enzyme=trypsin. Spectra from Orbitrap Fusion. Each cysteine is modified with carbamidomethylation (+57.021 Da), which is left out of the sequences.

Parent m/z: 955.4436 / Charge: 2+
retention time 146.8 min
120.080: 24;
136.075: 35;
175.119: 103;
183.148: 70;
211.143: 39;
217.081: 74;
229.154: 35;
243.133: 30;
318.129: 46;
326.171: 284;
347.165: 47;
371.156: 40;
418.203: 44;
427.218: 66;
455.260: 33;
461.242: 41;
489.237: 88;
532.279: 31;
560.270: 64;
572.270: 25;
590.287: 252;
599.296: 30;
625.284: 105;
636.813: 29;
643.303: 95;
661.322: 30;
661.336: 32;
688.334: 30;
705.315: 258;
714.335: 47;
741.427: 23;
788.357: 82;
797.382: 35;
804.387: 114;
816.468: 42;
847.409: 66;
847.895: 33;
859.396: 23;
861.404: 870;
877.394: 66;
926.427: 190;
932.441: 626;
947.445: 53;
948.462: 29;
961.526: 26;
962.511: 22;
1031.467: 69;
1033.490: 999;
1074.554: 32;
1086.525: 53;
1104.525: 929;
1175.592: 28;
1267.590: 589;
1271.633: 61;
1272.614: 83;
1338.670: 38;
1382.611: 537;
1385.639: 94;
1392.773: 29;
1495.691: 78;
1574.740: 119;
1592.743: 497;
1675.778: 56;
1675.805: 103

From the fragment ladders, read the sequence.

The precursor ion at m/z 955.4436 carries charge 2+, so its neutral mass is 1908.873 Da.

y fragments, read from the C-terminus, starting with one water and one proton (19.018):
y1 175.119: +156.101 = R
y3 347.165: +172.046 = perhaps D + G (order unknown)
y4 418.203: +71.038 = A
y5 489.237: +71.034 = A
y6 590.287: +101.050 = T
y7 705.315: +115.028 = D
y8 804.387: +99.072 = V
y9 861.404: +57.017 = G
y10 932.441: +71.037 = A
y11 1033.490: +101.049 = T
y12 1104.525: +71.035 = A
y13 1267.590: +163.065 = Y
y14 1382.611: +115.021 = D
y15 1495.691: +113.080 = L/I
y16 1592.743: +97.052 = P
Last y -> MH+ (whole peptide): 317.14 = perhaps M + W (order unknown)

The b series goes from the N-terminus, and its starting value is a proton (1.007):
b2 217.081: +216.074 = perhaps D + T, or E + S (order unknown)
b3 318.129: +101.048 = T
b 877.394: +559.265 = a gap, left open

What the steps support is [216.074 Da]TPLDYATAGVDTAA[172.046 Da]R; they leave the rest open. I and L are not distinguished.

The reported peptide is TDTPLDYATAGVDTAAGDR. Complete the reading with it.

The gap of 216.074 is TD, calculated 216.075.
The gap of 172.046 is GD, calculated 172.048.
Peptide mass: 1908.870 Da (calculated).

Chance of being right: 0.99
Ion assignments:
136.075,immonium Y
175.119,y(1)
183.148,internal PL-CO
211.143,internal PL
217.081,b(2)
318.129,b(3)
326.171,internal PLD
347.165,y(3)
418.203,y(4)
427.218,internal DTPL
489.237,y(5)
560.270,internal PLDYA
572.270,y(6)-H2O
590.287,y(6)
625.284,b(6)-H2O
661.322,internal PLDYAT
705.315,y(7)
804.387,y(8)
847.409,y(17) 2+
861.404,y(9)
877.394,b(8)
932.441,y(10)
1031.467,b(10)-H2O
1033.490,y(11)
1086.525,y(12)-H2O
1104.525,y(12)
1267.590,y(13)
1382.611,y(14)
1495.691,y(15)
1574.740,y(16)-H2O
1592.743,y(16)
1675.805,y(17)-H2O